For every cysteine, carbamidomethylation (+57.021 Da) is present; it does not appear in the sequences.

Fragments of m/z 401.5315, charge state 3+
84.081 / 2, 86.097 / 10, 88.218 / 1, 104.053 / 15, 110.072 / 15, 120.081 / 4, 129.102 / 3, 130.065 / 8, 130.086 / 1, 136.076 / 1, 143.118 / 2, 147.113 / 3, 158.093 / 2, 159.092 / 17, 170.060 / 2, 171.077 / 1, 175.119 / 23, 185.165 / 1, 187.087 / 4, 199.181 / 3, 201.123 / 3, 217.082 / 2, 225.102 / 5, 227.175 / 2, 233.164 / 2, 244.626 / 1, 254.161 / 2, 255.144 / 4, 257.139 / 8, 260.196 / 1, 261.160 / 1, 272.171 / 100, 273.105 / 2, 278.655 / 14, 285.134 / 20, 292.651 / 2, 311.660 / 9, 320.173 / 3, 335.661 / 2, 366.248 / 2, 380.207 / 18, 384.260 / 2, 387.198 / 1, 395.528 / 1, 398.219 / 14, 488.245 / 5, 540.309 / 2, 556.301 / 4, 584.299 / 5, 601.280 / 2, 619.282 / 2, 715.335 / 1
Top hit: HFLWMTDPR - 0.99
Elemental formula: C56H79N15O13S
Mass error: +2.0 ppm
From protein: Sidoreflexin (PSYICH_LOCUS7714, A0A9P0CYQ5)
Residues: 23-31
Stretches of unproven order: H1-F2
Labelled peaks: 86.097 [L/I immonium], 104.053 [M immonium], 110.072 [H immonium], 120.081 [F immonium], 158.093 [y1-17], 159.092 [W immonium], 175.119 [y1], 217.082 [int. TD], 233.164 [int. FL-28], 244.626 [y4^2], 254.161 [y2-18], 255.144 [y2-17], 257.139 [a2], 261.160 [int. FL], 272.171 [y2], 285.134 [b2], 292.651 [b4^2], 380.207 [b3-18], 387.198 [y3], 395.528 [p-18^3], 398.219 [b3], 488.245 [y4], 556.301 [a4], 584.299 [b4], 601.280 [y5-18], 619.282 [y5], 715.335 [b5]

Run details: Sample organism: Psylliodes chrysocephalus. Sample details: material: whole body, adult females (pool of 4). The proteins underwent trypsin digestion. The spectra come from Q Exactive, and fragmentation was by HCD.